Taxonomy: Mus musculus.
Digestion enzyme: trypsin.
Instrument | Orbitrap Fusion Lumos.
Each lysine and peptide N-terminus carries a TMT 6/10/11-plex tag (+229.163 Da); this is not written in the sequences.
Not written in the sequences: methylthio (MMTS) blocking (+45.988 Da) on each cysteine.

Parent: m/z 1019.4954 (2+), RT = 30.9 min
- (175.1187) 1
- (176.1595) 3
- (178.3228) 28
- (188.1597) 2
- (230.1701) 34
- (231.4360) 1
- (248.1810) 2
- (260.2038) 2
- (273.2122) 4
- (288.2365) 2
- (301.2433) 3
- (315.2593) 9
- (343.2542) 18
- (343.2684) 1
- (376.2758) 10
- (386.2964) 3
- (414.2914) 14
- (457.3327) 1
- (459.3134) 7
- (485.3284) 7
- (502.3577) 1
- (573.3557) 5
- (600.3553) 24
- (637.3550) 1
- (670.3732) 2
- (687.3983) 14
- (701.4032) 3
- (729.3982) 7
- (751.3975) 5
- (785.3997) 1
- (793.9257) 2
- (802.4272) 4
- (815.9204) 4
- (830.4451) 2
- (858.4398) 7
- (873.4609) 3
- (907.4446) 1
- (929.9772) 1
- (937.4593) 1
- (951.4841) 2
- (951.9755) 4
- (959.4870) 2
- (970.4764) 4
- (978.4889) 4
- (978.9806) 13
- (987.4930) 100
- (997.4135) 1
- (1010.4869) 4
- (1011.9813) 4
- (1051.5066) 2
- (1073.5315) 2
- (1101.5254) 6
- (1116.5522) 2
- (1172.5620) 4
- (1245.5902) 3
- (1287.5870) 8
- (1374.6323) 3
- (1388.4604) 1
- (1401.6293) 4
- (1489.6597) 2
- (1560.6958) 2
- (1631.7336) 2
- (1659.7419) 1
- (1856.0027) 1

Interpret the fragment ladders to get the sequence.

From precursor m/z 1019.4954 and charge 2+, the neutral mass comes to 2036.976 Da.

y ions read from the C-terminal end; the starting point is water plus a proton (19.018):
y1 376.2758: +357.2580 = K(+229.16)
y3 637.3550: +261.0792 = maybe M(+15.99) + N; order not shown
y4 751.3975: +114.0425 = N
y 937.4593: +186.0618 = maybe W, or A + D, or E + G; order not shown
y 1051.5066: +114.0473 = N
MH+ exceeds the last y ion by 986.48, corresponding to a gap of unknown composition

b series read N-terminus first; origin at a proton (1.007):
b1 343.2542: +342.2469 = L/I with the terminal +229.16
b2 414.2914: +71.0372 = A
b3 485.3284: +71.0370 = A
b4 600.3553: +115.0269 = D
b5 729.3982: +129.0429 = E
b6 858.4398: +129.0416 = E
b8 1101.5254: +243.0856 = maybe D + Q, or E + N, or G + W; order not shown
b9 1172.5620: +71.0366 = A
b10 1287.5870: +115.0250 = D
b11 1401.6293: +114.0423 = N
From the final b ion to the whole peptide (MH+ minus water): 618.34 = a gap of unknown composition

Joining the ladders at b 858.4398 and y 1051.5066: 129.04 = E

So far the sequence reads LAADEEENADN{261.0792}K, with masses in place of the unread parts. L = Leu or Ile.

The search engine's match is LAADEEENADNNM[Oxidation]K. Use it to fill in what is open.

NM[Oxidation] accounts for the 261.0792 gap (calc. 261.078).
Peptide mass: 2036.973 Da (calculated).

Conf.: secure
Peak annotations:
987.49  prec-CH4SO²⁺
230.17  whole tag
600.36  b4
343.25  b1
687.40  y4-CH4SO
414.29  b2
376.28  y1
315.26  a1
1287.59  b10
459.31  y2-CH4SO
485.33  b3
858.44  b6
729.40  b5
1101.53  b8
573.36  y3-CH4SO
751.40  y4
1010.49  prec-H2O²⁺
802.43  y5-CH4SO
1172.56  b9
1401.63  b11
386.30  a2
1245.59  y9-CH4SO
873.46  y6-CH4SO
701.40  a5
1374.63  y10-CH4SO
1560.70  y12-CH4SO
830.45  a6
1073.53  a8
1631.73  y13-CH4SO
1116.55  y8-CH4SO
1489.66  y11-CH4SO
1051.51  y7
457.33  a3
937.46  y6
637.36  y3